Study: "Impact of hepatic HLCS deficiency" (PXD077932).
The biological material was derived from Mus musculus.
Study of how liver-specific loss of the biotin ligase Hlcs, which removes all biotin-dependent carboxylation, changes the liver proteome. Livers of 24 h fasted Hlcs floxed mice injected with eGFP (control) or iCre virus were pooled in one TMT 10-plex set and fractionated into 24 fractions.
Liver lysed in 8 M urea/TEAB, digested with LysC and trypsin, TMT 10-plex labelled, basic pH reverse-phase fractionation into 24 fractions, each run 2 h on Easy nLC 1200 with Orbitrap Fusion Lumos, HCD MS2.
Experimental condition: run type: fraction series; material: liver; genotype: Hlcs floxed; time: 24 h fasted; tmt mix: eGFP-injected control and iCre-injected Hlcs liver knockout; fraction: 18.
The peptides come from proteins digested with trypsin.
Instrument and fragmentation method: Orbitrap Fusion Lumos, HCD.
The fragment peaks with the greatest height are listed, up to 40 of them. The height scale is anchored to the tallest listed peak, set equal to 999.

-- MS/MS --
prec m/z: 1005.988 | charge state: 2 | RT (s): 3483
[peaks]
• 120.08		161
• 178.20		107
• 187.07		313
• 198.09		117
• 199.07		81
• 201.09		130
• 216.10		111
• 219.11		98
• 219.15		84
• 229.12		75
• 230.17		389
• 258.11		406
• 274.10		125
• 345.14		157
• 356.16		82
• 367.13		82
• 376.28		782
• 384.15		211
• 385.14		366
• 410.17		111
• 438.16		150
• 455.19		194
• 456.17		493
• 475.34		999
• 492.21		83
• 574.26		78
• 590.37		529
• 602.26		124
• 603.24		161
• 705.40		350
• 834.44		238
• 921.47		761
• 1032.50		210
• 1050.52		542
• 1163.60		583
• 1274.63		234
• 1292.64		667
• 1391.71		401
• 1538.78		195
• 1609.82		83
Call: QSGEAFVELESEDDVK[+229.1629]
Confidence: 99%
PTMs: a TMT 6/10/11-plex tag on K16; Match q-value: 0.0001; From protein: Heterogeneous nuclear ribonucleoprotein F (Hnrnpf, Q9Z2X1); Position in protein: 53-68
Explained peaks:
- 376.28: y1
- 475.34: y2
- 590.37: y3
- 705.40: y4
- 834.44: y5
- 921.47: y6
- 1050.52: y7
- 1163.60: y8
- 1292.64: y9
- 1391.71: y10
- 1538.78: y11
- 1609.82: y12
- 216.10: b2
- 1032.50: y7-18
- 1274.63: y9-18
- 198.09: b2-18
- 199.07: b2-17
- 384.15: b4-18
- 385.14: b4-17
- 455.19: b5-18
- 456.17: b5-17
- 602.26: b6-18
- 603.24: b6-17
- 187.07: int. GE
- 201.09: int. EA
- 219.11: int. AF
- 229.12: int. VE
- 258.11: int. GEA
- 274.10: int. SGE
- 345.14: int. SGEA
- 120.08: imm F
- 230.17: whole tag